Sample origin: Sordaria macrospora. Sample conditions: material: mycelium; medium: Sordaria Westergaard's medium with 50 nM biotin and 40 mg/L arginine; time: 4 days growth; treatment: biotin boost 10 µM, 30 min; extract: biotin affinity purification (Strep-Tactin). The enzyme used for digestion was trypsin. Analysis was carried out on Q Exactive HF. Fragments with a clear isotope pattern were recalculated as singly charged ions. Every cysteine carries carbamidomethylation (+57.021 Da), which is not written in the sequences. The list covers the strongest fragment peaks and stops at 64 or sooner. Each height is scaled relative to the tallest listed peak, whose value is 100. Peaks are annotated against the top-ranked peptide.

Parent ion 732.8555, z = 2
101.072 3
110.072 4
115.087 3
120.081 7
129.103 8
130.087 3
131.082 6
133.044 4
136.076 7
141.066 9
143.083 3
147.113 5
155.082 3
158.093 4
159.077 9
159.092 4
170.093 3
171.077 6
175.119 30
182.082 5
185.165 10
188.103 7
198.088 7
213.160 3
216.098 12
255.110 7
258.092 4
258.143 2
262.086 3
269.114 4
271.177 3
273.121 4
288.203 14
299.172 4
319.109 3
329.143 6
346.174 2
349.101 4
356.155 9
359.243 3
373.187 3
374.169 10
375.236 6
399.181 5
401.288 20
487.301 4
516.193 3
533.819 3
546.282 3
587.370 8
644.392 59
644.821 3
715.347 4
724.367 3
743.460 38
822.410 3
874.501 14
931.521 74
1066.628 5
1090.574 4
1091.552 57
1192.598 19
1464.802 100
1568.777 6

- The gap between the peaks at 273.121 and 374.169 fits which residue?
  The spacing comes out at 101.048. That corresponds to threonine (T), residue mass 101.048.

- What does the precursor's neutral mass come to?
  1463.696 Da, from (m/z − 1.00728) × 2.

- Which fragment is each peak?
  y1 +R = 175.119, y2 +I = 288.203, y3 +L = 401.288, y4 +W = 587.370, y5 +G = 644.392, y6 +V = 743.460, y7 +M = 874.501, y8 +G = 931.521, y9 +C = 1091.552, y9^2 = 546.282, y10 +T = 1192.598, b2 +GT = 159.077, b3 +N = 273.121, b4 +T = 374.169, y1-17 = 158.093, y2-17 = 271.177, y11-18^2 = 644.821, b2-18 = 141.066, b3-18 = 255.110, b4-18 = 356.155, b5-18 = 516.193, a2 = 131.082, a4 = 346.174, int. TN-28 = 188.103, int. TN-18 = 198.088, int. TN = 216.098, int. TC = 262.086, int. TCG = 319.109, int. CGM = 349.101, immonium C(cam) = 133.044, immonium W = 159.092

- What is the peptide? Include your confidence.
  GTNTCGMVGWLIR 99%

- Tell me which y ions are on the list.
  y1, y2, y3, y4, y5, y6, y7, y8, y9 and y10.

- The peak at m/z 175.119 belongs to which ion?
  m/z 175.119 represents y1, namely the last residue (R), charge 1+.